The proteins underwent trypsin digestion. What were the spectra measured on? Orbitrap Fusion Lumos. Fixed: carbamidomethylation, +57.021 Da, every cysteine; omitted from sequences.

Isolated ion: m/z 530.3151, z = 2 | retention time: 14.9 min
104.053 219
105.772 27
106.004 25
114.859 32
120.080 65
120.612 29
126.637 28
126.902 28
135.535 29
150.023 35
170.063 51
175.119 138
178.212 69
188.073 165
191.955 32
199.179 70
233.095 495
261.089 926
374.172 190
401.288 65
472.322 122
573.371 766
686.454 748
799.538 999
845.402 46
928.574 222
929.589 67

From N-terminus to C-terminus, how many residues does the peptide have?
The peptide has 9 residues.

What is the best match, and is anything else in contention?
MELLTALLR
Probability correct: 99%

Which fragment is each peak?
104.053,Imm-M
175.119,y1
233.095,a2
261.089,b2
374.172,b3
401.288,y3
472.322,y4
573.371,y5
686.454,y6
799.538,y7
928.574,y8

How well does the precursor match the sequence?
The mass error is -0.1 ppm, as the calculated m/z is 530.3152.

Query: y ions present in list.
y1, y3, y4, y5, y6, y7 and y8.